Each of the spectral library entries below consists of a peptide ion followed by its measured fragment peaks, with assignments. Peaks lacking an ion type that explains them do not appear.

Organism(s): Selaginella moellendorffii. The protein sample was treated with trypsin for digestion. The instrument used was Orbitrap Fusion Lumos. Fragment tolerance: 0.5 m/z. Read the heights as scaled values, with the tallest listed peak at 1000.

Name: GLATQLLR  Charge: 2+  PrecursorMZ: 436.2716
702.62:135 [y6+i]  701.59:320 [y6]  698.62:33 [b7+i]
697.59:113 [b7]  631.53:50 [y5+i]  630.55:169 [y5]
585.49:25 [b6+i]  584.54:56 [b6]  530.49:30 [y4+i]
529.46:65 [y4]  471.37:37 [b5]  427.55:1000 [parent-18^2]
402.36:23 [y3+i]  401.41:66 [y3]  343.31:41 [b4]
288.27:70 [y2]  175.21:32 [y1]  171.16:59 [b2]
143.19:56 [a2]
Confidence in the match: 99%

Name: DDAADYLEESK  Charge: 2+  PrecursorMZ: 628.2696
1109.59:109 [b10]  1026.69:182 [y9+i]  1025.76:336 [y9]
1022.67:144 [b9]  955.66:263 [y8+i]  954.65:623 [y8]
893.55:187 [b8]  884.64:499 [y7+i]  883.60:1000 [y7]
769.71:165 [y6+i]  768.63:421 [y6]  765.57:105 [b7+i]
764.47:271 [b7]  651.48:228 [b6]  619.63:841 [parent-18^2]
606.42:173 [y5+i]  605.53:403 [y5]  492.36:263 [y4]
488.21:187 [b5]  373.21:262 [b4]  363.36:100 [y3]
302.16:200 [b3]  231.17:120 [b2]
Confidence in the match: 99%

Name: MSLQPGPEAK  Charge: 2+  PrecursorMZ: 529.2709
839.72:84 [y8]  727.62:66 [y7+i]  726.53:151 [y7]
614.57:80 [b6]  599.43:292 [y6+i]  598.47:937 [y6]
520.57:1000 [parent-18^2]  461.43:54 [b4+i]  460.34:386 [b4]
442.38:50 [b4-18]  420.52:105 [y8^2]  332.26:59 [b3]
314.28:107 [b3-18]
Confidence in the match: 99%

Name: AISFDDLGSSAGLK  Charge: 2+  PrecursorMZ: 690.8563
1234.80:109 [b13]  1197.82:547 [y12+i]  1196.85:1000 [y12]
1110.88:127 [y11+i]  1109.82:337 [y11]  963.71:186 [y10+i]
962.71:550 [y10]  848.75:103 [y9+i]  847.69:292 [y9]
763.58:89 [b7+i]  762.55:228 [b7]  744.55:135 [b7-18]
732.65:233 [y8]  682.15:820 [parent-18^2]  655.60:88 [y13^2]
649.54:172 [b6]  620.49:221 [y7+i]  619.54:849 [y7]
599.06:766 [y12^2]  562.53:306 [y6]  534.35:98 [b5]
475.43:110 [y5]  391.35:245 [a4]
Confidence in the match: 99%